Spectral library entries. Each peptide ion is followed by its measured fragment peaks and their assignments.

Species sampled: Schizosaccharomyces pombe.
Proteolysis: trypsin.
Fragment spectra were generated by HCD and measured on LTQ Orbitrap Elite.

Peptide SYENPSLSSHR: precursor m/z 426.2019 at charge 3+
ion 1086.675: 8
ion 1061.241: 5
ion 953.902: 5
ion 830.404: 5
ion 829.414: 13
ion 827.428: 15
ion 784.412: 8
ion 783.419: 22 = y7
ion 741.231: 5
ion 740.352: 14
ion 722.337: 5
ion 686.357: 10 = y6
ion 614.269: 5
ion 605.498: 5
ion 599.329: 13 = y5
ion 576.300: 17
ion 513.748: 21 = y9++
ion 505.242: 18 = y9-NH3++
ion 504.746: 14 = y9-H2O++
ion 494.190: 5 = b4
ion 486.237: 36 = y4
ion 454.709: 5
ion 449.230: 16 = y8++
ion 448.234: 5
ion 431.579: 4
ion 424.586: 4
ion 418.176: 5
ion 416.712: 8
ion 416.200: 32
ion 399.211: 9 = y3
ion 394.689: 16
ion 392.208: 50 = y7++
ion 381.671: 30
ion 367.580: 5
ion 357.124: 11
ion 353.183: 5
ion 323.215: 4
ion 295.105: 9
ion 268.969: 5
ion 257.865: 5
ion 252.543: 4
ion 251.103: 20 = b2
ion 249.161: 9
ion 244.093: 12 = internal-EN
ion 226.083: 8 = internal-EN-H2O
ion 223.108: 100 = a2
ion 214.355: 4
ion 206.641: 4
ion 205.363: 4
ion 194.646: 4
ion 194.278: 4
ion 185.165: 8
ion 175.119: 8 = y1
ion 174.290: 5
ion 170.300: 3
ion 158.965: 8
ion 148.635: 4
ion 144.240: 5
ion 136.076: 18 = Imm-Y
ion 131.292: 4
ion 129.720: 4
Confidence: confident

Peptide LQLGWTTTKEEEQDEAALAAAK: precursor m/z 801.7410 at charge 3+
ion 1524.611: 4
ion 1466.178: 3
ion 1416.651: 5
ion 1374.622: 6 = y13
ion 1145.545: 4 = y21++
ion 1137.543: 5
ion 1116.537: 9 = y11
ion 1081.534: 91 = y20++
ion 1073.017: 8 = y20-NH3++
ion 1072.520: 5 = y20-H2O++
ion 1024.993: 75 = y19++
ion 1021.453: 3
ion 1016.994: 4
ion 1016.472: 7 = y19-NH3++
ion 1015.973: 5 = y19-H2O++
ion 997.496: 10
ion 996.479: 21 = y18++
ion 987.499: 8 = y10
ion 903.441: 41 = y17++
ion 895.419: 7
ion 885.917: 4 = b15-H2O++
ion 859.449: 14 = y9
ion 853.405: 10
ion 852.924: 14 = y16++
ion 830.887: 6
ion 830.403: 3 = b14++
ion 819.172: 3
ion 796.726: 7
ion 796.073: 10 = precursor-NH3+++
ion 795.730: 3 = precursor-H2O+++
ion 790.393: 5
ion 773.378: 6
ion 772.887: 3 = b13++
ion 764.037: 7
ion 758.370: 14
ion 758.036: 7
ion 757.067: 4
ion 751.863: 6 = y14++
ion 744.423: 9 = y8
ion 738.420: 4
ion 717.357: 4
ion 715.358: 3
ion 706.355: 3
ion 700.382: 3
ion 615.380: 9 = y7
ion 612.814: 3
ion 598.333: 8 = b5
ion 570.340: 5 = a5
ion 544.346: 6 = y6
ion 529.050: 3
ion 473.316: 4 = y5
ion 412.256: 5 = b4
ion 360.225: 8 = y4
ion 355.235: 17 = b3
ion 318.288: 3
ion 289.187: 6 = y3
ion 242.150: 100 = b2
ion 225.124: 17 = b2-NH3
ion 218.151: 3 = y2
ion 214.155: 6 = a2
ion 131.118: 22
ion 129.102: 6 = y1-H2O
ion 120.225: 7
ion 120.170: 3
Confidence: confident

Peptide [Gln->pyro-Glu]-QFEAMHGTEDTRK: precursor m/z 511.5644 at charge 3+
ion 1274.588: 3 = y11
ion 1160.926: 4
ion 1129.411: 3 = b10
ion 1000.452: 28
ion 873.348: 6
ion 872.359: 16
ion 806.403: 17 = y7
ion 799.072: 3
ion 749.376: 4 = y6
ion 742.274: 4
ion 654.090: 3
ion 650.862: 7
ion 648.334: 13 = y5
ion 637.792: 61 = y11++
ion 628.787: 46 = y11-H2O++
ion 597.338: 8
ion 592.276: 4
ion 573.271: 100 = y10++
ion 564.757: 5 = y10-NH3++
ion 564.264: 12 = y10-H2O++
ion 553.262: 7
ion 552.252: 3
ion 548.811: 5
ion 540.205: 4
ion 537.753: 50 = y9++
ion 528.749: 5 = y9-H2O++
ion 520.232: 4
ion 519.293: 12 = y4
ion 505.561: 24 = precursor-H2O+++
ion 503.214: 11
ion 502.203: 7
ion 501.716: 23
ion 492.712: 7
ion 489.679: 10
ion 489.189: 5
ion 474.552: 8 = y12+++
ion 472.233: 51 = y8++
ion 466.214: 6
ion 459.185: 9 = b4
ion 447.671: 15
ion 425.527: 5 = y11+++
ion 422.374: 3
ion 419.528: 23
ion 404.261: 24 = y3
ion 403.704: 13 = y7++
ion 402.217: 5
ion 401.678: 3
ion 388.149: 34 = b3
ion 360.156: 5 = a3
ion 340.143: 5 = internal-AMH
ion 304.129: 4
ion 303.307: 3
ion 269.107: 5 = internal-MH
ion 260.147: 10 = y4++
ion 259.107: 34 = b2
ion 231.113: 93 = a2
ion 205.333: 3
ion 202.634: 15 = y3++
ion 201.087: 5 = internal-EA
ion 155.081: 3
ion 151.084: 14
ion 147.112: 4 = y1
ion 129.102: 6 = y1-H2O
ion 120.081: 16 = Imm-F
Confidence: confident

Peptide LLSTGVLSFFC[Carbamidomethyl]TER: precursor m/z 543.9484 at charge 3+
ion 1641.061: 9
ion 1628.359: 6
ion 1401.530: 6
ion 1380.915: 7
ion 1348.999: 6
ion 1331.692: 7
ion 1314.812: 6
ion 1145.869: 6
ion 1059.492: 30 = y8
ion 1041.469: 9
ion 1037.215: 7
ion 962.773: 6
ion 946.410: 62 = y7
ion 938.167: 6
ion 882.068: 6
ion 877.693: 8
ion 859.377: 41 = y6
ion 826.300: 8
ion 792.025: 7
ion 753.446: 17 = b8-H2O
ion 712.309: 92 = y5
ion 695.368: 9
ion 694.297: 7 = y5-H2O
ion 684.438: 13
ion 644.004: 6
ion 612.516: 6
ion 612.203: 5
ion 603.293: 11
ion 586.386: 6
ion 583.468: 5
ion 571.345: 29 = b6
ion 565.240: 69 = y4
ion 553.336: 7 = b6-H2O
ion 547.234: 10 = y4-H2O
ion 472.276: 8 = b5
ion 458.264: 18
ion 456.223: 9
ion 454.266: 6 = b5-H2O
ion 440.250: 11
ion 430.195: 15 = y6++
ion 413.241: 9
ion 405.208: 18 = y3
ion 387.199: 7 = y3-H2O
ion 376.572: 6
ion 356.658: 25 = y5++
ion 350.141: 6
ion 345.176: 14 = internal-STGV
ion 317.184: 11
ion 305.987: 6
ion 301.117: 5
ion 281.052: 6
ion 267.150: 14
ion 261.461: 5
ion 256.325: 5
ion 243.134: 11
ion 228.099: 15
ion 227.176: 25 = b2
ion 207.114: 15
ion 199.180: 44 = a2
ion 183.115: 9
ion 178.054: 6
ion 144.444: 5
ion 133.181: 5
ion 120.081: 100 = Imm-F
Confidence: confident

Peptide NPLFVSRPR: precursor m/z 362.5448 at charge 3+
ion 761.444: 1 = y6
ion 744.409: 1 = y6-NH3
ion 597.346: 1 = y5-NH3
ion 536.285: 6
ion 534.800: 1
ion 515.306: 1 = y4
ion 510.292: 2
ion 498.280: 2 = y4-NH3
ion 486.293: 22 = y8++
ion 477.767: 2
ion 442.758: 5
ion 437.766: 32 = y7++
ion 428.734: 2
ion 428.245: 9
ion 396.190: 1
ion 383.183: 1
ion 381.224: 78 = y6++
ion 373.219: 27
ion 372.709: 1 = y6-NH3++
ion 368.197: 4
ion 356.539: 2 = precursor-H2O+++
ion 353.171: 6
ion 351.194: 100
ion 350.865: 2
ion 350.149: 1
ion 347.229: 1
ion 344.671: 1
ion 344.171: 1
ion 337.190: 16
ion 333.122: 2
ion 327.858: 10
ion 325.187: 1 = b3
ion 324.530: 41 = y8+++
ion 323.667: 1
ion 322.155: 10
ion 308.160: 1 = b3-NH3
ion 307.690: 14 = y5++
ion 305.128: 5
ion 304.175: 4
ion 285.832: 2
ion 277.132: 2
ion 274.187: 5
ion 272.172: 2 = y2
ion 258.155: 8 = y4++
ion 250.123: 2
ion 249.123: 7
ion 221.128: 15
ion 212.102: 1 = b2
ion 211.144: 2
ion 195.076: 2 = b2-NH3
ion 193.133: 2
ion 185.091: 2
ion 184.108: 2 = a2
ion 183.149: 4
ion 175.119: 4 = y1
ion 170.060: 4
ion 159.091: 3
ion 155.081: 5
ion 132.080: 2
ion 130.064: 2
Confidence: confident

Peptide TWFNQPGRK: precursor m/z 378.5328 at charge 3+
ion 846.458: 4 = y7
ion 829.427: 1 = y7-NH3
ion 718.361: 1
ion 710.355: 3
ion 699.388: 13 = y6
ion 682.360: 4 = y6-NH3
ion 665.338: 1
ion 585.346: 13 = y5
ion 568.311: 2
ion 566.272: 2
ion 549.241: 2 = b4
ion 536.769: 2
ion 516.771: 29 = y8++
ion 508.259: 9 = y8-NH3++
ion 499.747: 3
ion 494.259: 2
ion 457.288: 51 = y4
ion 442.721: 1
ion 435.202: 2 = b3
ion 423.732: 100 = y7++
ion 415.219: 16 = y7-NH3++
ion 406.707: 2
ion 390.177: 6 = internal-FNQ
ion 372.858: 1 = precursor-NH3+++
ion 360.235: 3 = y3
ion 358.182: 2
ion 357.520: 1
ion 355.682: 1
ion 350.198: 10 = y6++
ion 344.850: 4 = y8+++
ion 341.685: 3 = y6-NH3++
ion 339.174: 8
ion 334.155: 3 = internal-WF
ion 333.499: 1
ion 333.175: 3
ion 332.679: 4
ion 329.192: 4
ion 324.168: 2
ion 306.160: 6 = internal-WF-CO
ion 288.134: 23 = b2
ion 284.663: 5 = y5-NH3++
ion 284.171: 4
ion 279.143: 2
ion 270.124: 2 = b2-H2O
ion 262.153: 1
ion 262.118: 11 = internal-FN
ion 260.139: 49 = a2
ion 245.091: 3
ion 243.109: 4 = internal-NQ
ion 242.129: 2
ion 234.124: 3 = internal-FN-CO
ion 229.148: 4 = y4++
ion 226.081: 1
ion 217.097: 3
ion 216.113: 2
ion 187.086: 10
ion 170.059: 4
ion 159.091: 10 = Imm-W
ion 147.112: 2 = y1
ion 143.081: 2
ion 132.081: 11
ion 130.065: 5
ion 129.066: 15
ion 120.080: 15 = Imm-F
Confidence: confident